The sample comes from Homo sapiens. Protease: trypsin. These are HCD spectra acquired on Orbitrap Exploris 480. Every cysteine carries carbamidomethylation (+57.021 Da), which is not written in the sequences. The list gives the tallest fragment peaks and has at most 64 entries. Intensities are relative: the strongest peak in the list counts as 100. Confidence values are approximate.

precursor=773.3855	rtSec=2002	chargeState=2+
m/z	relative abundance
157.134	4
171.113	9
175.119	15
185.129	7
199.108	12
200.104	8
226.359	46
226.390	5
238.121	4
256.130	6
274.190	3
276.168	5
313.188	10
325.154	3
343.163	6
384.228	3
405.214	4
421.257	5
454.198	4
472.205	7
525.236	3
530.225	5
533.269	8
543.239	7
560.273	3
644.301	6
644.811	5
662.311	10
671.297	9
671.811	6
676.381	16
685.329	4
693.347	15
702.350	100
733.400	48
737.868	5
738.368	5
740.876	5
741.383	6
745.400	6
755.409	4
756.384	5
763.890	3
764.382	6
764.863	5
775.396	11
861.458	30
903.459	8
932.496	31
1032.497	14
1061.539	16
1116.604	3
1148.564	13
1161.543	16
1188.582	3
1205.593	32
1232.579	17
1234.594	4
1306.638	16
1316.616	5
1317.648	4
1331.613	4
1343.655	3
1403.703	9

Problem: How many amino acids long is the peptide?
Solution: Peptide length = 16 residues.

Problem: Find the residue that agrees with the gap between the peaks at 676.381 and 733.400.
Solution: A gap of 57.019 fits glycine (G), residue mass 57.021.

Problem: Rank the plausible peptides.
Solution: AAPTGSEAQGPSAFVR
Certainty: 99%
Competing matches: none

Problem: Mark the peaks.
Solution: y1 +R = 175.119; y2 +V = 274.190; y3 +F = 421.257; y6 +PSA = 676.381; y7 +G = 733.400; y8 +Q = 861.458; y9 +A = 932.496; y10 +E = 1061.539; y11 +S = 1148.564; y12 +G = 1205.593; y13 +T = 1306.638; y14 +P = 1403.703; y14^2 = 702.350; y15^2 +A = 737.868; y14-H2O^2 = 693.347; precursor-H2O^2 = 764.382; int. PT-CO = 171.113; int. PT = 199.108; int. AQ = 200.104; int. PTG-H2O = 238.121; int. PTG = 256.130; int. PTGS = 343.163; int. SAFV = 405.214; int. PTGSE = 472.205; int. PTGSEA = 543.239; y15^2 iso1 = 738.368

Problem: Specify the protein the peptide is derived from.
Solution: Inositol-trisphosphate 3-kinase B (ITPKB, P27987), residues 241 to 256.